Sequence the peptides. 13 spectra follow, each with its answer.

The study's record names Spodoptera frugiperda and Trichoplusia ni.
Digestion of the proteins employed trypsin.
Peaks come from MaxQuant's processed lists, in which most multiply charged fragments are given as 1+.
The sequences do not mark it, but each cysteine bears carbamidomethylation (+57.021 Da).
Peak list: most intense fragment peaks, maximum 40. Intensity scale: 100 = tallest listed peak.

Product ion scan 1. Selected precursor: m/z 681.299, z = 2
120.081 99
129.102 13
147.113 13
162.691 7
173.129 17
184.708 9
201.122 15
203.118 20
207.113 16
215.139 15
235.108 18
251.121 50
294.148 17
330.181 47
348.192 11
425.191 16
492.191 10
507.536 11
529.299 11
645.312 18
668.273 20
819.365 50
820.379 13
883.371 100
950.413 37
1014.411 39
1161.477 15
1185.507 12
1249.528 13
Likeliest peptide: LSFMSQNEMM(ox)K
Estimated confidence: good
Also possible: LSFMSQNEM(ox)MK - speculative
The site of the modification is ambiguous.
Mods: oxidation on M10; Matched intensity: 74%; Observed mass: 1360.583 Da
Peak identities for the first candidate:
mz,ion
120.081,F immonium
129.102,y1-H2O
147.113,y1
173.129,a2
201.122,b2
207.113,int(SF-CO)
235.108,int(SF)
294.148,y2
330.181,b3-H2O
348.192,b3
425.191,y3
668.273,y5
819.365,y7-CH4SO
883.371,y7
950.413,y8-CH4SO
1014.411,y8
1161.477,y9

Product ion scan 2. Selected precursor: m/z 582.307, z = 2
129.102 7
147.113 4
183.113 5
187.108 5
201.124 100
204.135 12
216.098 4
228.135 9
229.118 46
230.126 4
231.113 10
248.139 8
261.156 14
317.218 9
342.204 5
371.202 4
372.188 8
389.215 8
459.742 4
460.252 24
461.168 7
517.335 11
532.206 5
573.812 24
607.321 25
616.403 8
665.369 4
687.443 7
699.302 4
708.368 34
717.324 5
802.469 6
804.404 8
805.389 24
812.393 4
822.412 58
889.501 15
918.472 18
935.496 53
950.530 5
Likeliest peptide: DILNTFAQNK
Estimated confidence: firm
Mods: none; Matched intensity: 74%; Observed mass: 1162.599 Da
Peak identities:
mz,ion
129.102,y1-H2O
147.113,y1
201.124,a2
216.098,int(NT)
228.135,int(LN)
229.118,b2
261.156,y2
342.204,b3
371.202,y3-H2O
372.188,y3-NH3
389.215,y3
459.742,y8-NH3++
460.252,y4
607.321,y5
708.368,y6
804.404,y7-H2O
805.389,y7-NH3
822.412,y7
918.472,y8-NH3
935.496,y8

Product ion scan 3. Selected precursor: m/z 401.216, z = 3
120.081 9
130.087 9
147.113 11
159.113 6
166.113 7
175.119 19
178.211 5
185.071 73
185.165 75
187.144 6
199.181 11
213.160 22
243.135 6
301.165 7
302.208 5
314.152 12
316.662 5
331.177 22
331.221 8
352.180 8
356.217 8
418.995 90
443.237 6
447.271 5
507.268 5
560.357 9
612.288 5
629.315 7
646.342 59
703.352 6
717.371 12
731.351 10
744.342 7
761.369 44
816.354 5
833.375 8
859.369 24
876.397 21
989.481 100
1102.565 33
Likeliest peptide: VIIDDWERR
Estimated confidence: firm
Mods: none; Matched intensity: 55%; Observed mass: 1200.626 Da
Peak identities:
mz,ion
166.113,y2++
175.119,y1
185.165,a2
213.160,b2
331.221,y2
443.237,y3-NH3
629.315,y4-NH3
646.342,y4
744.342,y5-NH3
761.369,y5
859.369,y6-NH3
876.397,y6
989.481,y7
1102.565,y8

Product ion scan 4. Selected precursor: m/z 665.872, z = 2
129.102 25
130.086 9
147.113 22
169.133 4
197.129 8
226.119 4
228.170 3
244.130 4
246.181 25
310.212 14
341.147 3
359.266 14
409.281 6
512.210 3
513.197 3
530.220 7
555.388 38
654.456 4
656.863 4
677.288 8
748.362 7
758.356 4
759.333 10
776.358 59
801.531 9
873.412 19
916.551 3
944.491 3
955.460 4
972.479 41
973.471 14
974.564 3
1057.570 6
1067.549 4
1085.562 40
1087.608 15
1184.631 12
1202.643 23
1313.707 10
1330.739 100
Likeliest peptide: KDNGDFVPVLVK
Estimated confidence: firm
Mods: none; Matched intensity: 95%; Observed mass: 1329.729 Da
Peak identities:
mz,ion
129.102,y1-H2O
130.086,y1-NH3
147.113,y1
169.133,int(VP-CO)
197.129,int(VP)
226.119,b2-H2O
228.170,y2-H2O
244.130,b2
246.181,y2
310.212,int(PVL)
341.147,b3-NH3
359.266,y3
409.281,int(VPVL)
512.210,b5-H2O
513.197,b5-NH3
530.220,b5
555.388,y5
654.456,y6
656.863,precursor-H2O++
677.288,b6
748.362,a7
759.333,b7-NH3
776.358,b7
801.531,y7
873.412,b8
916.551,y8
944.491,a9
955.460,b9-NH3
972.479,b9
1057.570,a10
1067.549,b10-H2O
1085.562,b10
1087.608,y10
1184.631,b11
1202.643,y11
1330.739,precursor

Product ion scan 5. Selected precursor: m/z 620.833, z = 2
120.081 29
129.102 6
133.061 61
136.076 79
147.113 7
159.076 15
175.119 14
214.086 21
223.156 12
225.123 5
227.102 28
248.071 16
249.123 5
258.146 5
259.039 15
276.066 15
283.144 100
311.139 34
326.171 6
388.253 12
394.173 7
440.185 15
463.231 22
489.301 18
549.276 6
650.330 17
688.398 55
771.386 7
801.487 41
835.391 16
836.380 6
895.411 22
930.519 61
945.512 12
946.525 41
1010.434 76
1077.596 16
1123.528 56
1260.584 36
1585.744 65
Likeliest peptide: YFEIAQTLQK
Estimated confidence: firm
Mods: none; Matched intensity: 46%; Observed mass: 1239.651 Da
Peak identities:
mz,ion
120.081,F immonium
129.102,y1-H2O
136.076,Y immonium
147.113,y1
258.146,y2-NH3
283.144,a2
311.139,b2
388.253,y3
440.185,b3
489.301,y4
688.398,y6
801.487,y7
835.391,b7-H2O
836.380,b7-NH3
930.519,y8
1077.596,y9

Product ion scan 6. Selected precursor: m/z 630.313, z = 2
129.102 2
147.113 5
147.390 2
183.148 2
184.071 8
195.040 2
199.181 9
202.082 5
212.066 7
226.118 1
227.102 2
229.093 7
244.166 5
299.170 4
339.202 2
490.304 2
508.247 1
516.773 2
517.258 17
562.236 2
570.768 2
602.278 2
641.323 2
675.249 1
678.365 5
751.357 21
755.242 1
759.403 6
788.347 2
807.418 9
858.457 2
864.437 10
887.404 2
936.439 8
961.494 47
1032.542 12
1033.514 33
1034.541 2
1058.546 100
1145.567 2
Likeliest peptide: SNPPLGGAYMPR
Estimated confidence: good
Mods: none; Matched intensity: 55%; Observed mass: 1258.611 Da
Peak identities:
mz,ion
184.071,b2-H2O
202.082,b2
299.170,int(LGGA)
751.357,y7
864.437,y8
961.494,y9
1058.546,y10

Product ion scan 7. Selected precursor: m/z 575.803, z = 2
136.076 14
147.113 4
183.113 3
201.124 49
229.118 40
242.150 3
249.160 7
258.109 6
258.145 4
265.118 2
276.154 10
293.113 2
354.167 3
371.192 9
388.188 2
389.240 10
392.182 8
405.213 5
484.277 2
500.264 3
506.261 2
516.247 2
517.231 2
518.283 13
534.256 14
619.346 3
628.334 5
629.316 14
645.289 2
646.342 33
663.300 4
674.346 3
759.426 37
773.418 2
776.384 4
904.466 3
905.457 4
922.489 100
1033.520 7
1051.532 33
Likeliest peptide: VEYLQEIEK
Estimated confidence: firm
Mods: none; Matched intensity: 91%; Observed mass: 1149.591 Da
Peak identities:
mz,ion
136.076,Y immonium
147.113,y1
201.124,a2
229.118,b2
242.150,int(LQ)
258.109,int(QE)
258.145,y2-H2O
265.118,int(EY-CO)
276.154,y2
293.113,int(EY)
371.192,int(LQE)
389.240,y3
392.182,b3
405.213,int(YLQ)
484.277,int(LQEI)
518.283,y4
534.256,int(EYLQ)
628.334,y5-H2O
629.316,y5-NH3
646.342,y5
759.426,y6
905.457,y7-NH3
922.489,y7
1033.520,y8-H2O
1051.532,y8

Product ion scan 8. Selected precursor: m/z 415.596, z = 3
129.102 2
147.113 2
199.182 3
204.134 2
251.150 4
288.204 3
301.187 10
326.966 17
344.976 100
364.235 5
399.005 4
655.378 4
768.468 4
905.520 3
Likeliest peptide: IILHLGPSLPGK
Estimated confidence: firm
Mods: none; Matched intensity: 18%; Observed mass: 1243.766 Da
Peak identities:
mz,ion
129.102,y1-H2O
147.113,y1
199.182,a2
204.134,y2
301.187,y3
655.378,y7
768.468,y8
905.520,y9

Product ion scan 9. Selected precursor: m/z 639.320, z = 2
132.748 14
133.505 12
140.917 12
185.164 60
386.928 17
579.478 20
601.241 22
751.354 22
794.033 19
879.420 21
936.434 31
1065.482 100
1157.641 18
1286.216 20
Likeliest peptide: IVEGQSSSSVER
Estimated confidence: good
Mods: none; Matched intensity: 60%; Observed mass: 1276.625 Da
Peak identities:
mz,ion
185.164,a2
751.354,y7
879.420,y8
936.434,y9
1065.482,y10

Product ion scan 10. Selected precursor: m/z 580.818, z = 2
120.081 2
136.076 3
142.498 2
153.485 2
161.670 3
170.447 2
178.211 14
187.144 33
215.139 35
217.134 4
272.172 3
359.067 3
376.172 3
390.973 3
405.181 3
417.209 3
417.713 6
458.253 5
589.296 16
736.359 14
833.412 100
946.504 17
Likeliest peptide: TLLPFMWPR
Estimated confidence: firm
Mods: none; Matched intensity: 84%; Observed mass: 1159.621 Da
Peak identities:
mz,ion
120.081,F immonium
187.144,a2
215.139,b2
272.172,y2
376.172,int(PFM)
417.209,y6++
458.253,y3
589.296,y4
736.359,y5
833.412,y6
946.504,y7

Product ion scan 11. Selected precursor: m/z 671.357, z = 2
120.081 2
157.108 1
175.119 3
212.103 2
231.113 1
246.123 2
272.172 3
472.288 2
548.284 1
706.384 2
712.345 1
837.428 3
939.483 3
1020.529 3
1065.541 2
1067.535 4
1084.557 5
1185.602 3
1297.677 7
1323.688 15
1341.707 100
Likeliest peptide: RTPFGTFGGVFR
Estimated confidence: good
Mods: none; Matched intensity: 74%; Observed mass: 1340.699 Da
Peak identities:
mz,ion
120.081,F immonium
157.108,y1-H2O
175.119,y1
1020.529,b10
1067.535,y10-NH3
1084.557,y10
1185.602,y11
1341.707,precursor

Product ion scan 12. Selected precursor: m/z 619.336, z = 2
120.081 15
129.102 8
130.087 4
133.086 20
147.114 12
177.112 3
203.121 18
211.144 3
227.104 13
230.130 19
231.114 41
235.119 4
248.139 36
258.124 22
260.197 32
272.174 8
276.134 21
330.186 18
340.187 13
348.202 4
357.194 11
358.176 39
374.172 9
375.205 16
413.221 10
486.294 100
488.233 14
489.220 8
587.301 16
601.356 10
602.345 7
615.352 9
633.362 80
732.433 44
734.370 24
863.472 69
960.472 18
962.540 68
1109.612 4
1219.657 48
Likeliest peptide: QFVMVFPELK
Estimated confidence: firm
Mods: none; Matched intensity: 79%; Observed mass: 1236.657 Da
Peak identities:
mz,ion
120.081,F immonium
129.102,y1-H2O
130.087,y1-NH3
147.114,y1
227.104,int(PE)
248.139,a2
258.124,b2-H2O
260.197,y2
276.134,b2
330.186,int(VMV)
340.187,int(PEL)
357.194,b3-H2O
358.176,b3-NH3
374.172,int(FPE)
375.205,b3
486.294,y4
488.233,b4-H2O
489.220,b4-NH3
587.301,b5-H2O
615.352,y5-H2O
633.362,y5
732.433,y6
734.370,b6-H2O
863.472,y7
960.472,b8-H2O
962.540,y8
1109.612,y9

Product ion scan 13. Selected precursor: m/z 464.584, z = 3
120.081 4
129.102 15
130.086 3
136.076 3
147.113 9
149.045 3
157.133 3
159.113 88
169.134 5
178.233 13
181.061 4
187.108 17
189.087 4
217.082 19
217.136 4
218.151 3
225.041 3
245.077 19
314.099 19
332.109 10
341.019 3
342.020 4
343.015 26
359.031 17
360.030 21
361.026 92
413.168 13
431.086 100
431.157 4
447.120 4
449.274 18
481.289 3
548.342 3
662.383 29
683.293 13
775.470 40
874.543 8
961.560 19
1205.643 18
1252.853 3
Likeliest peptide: SVDESVLNVSSKK
Estimated confidence: firm
Mods: none; Matched intensity: 43%; Observed mass: 1390.730 Da
Peak identities:
mz,ion
129.102,y1-H2O
130.086,y1-NH3
147.113,y1
159.113,a2
187.108,b2
314.099,int(DES-H2O)
332.109,int(DES)
413.168,b4-H2O
449.274,y4
481.289,y9++
548.342,y5
662.383,y6
775.470,y7
874.543,y8
1205.643,y11